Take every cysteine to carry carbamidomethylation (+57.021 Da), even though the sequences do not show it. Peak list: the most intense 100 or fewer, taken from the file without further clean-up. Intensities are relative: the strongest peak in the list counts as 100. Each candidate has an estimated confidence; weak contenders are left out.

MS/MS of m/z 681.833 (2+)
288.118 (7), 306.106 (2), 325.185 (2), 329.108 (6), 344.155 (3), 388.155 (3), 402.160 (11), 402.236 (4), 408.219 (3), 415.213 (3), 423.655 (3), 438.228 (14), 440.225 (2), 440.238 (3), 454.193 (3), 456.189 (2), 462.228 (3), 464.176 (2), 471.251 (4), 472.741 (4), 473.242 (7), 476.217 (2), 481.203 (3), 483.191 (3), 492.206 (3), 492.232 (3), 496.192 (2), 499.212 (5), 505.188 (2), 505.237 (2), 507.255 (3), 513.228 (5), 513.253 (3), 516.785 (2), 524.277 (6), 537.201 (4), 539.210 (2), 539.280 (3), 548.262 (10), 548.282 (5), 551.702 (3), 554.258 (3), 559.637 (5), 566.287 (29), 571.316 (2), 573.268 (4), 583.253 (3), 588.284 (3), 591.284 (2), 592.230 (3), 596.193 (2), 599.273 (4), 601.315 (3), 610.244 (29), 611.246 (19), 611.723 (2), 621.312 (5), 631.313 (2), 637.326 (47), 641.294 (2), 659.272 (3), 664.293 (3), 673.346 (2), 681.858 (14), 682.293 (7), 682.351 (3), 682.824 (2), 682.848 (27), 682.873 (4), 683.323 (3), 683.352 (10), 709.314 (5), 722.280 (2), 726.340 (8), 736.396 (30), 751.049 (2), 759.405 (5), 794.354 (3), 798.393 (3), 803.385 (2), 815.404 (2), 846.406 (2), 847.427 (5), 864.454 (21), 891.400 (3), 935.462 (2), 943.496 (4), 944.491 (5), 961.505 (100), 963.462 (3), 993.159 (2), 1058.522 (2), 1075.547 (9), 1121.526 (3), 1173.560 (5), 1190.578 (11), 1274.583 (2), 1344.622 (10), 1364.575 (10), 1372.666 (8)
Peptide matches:
* TADNPQVAQYQK 0.99
PTMs: none
Chemical formula: C58H91N17O21
Matched intensity: 56%
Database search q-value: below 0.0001
Observed mass: 1361.651 Da
Order not shown by the fragments: Y10-K12
Fragment assignments: y3 = 438.228 | y4 = 566.287 | y5 = 637.326 | y6 = 736.396 | y7 = 864.454 | y8 = 961.505 | y9 = 1075.547 | y10 = 1190.578 | y11++ = 631.313 | b3 = 288.118 | b4 = 402.160 | b5 = 499.212 | b7 = 726.340 | y4-H2O = 548.282 | y7-NH3 = 847.427 | y8-NH3++ = 472.741 | y9-NH3 = 1058.522 | y10-NH3 = 1173.560 | b5-H2O = 481.203 | b6-NH3 = 610.244 | b7-NH3 = 709.314 | int(PQV) = 325.185 | int(PQVAQ) = 524.277 | b6-NH3 M+1 = 611.246

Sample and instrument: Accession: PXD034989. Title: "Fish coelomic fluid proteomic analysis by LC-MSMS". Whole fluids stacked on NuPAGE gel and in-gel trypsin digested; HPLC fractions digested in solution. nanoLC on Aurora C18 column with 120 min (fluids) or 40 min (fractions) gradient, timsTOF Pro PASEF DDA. Digestion of the proteins employed trypsin. The mass spectrometer was timsTOF Pro.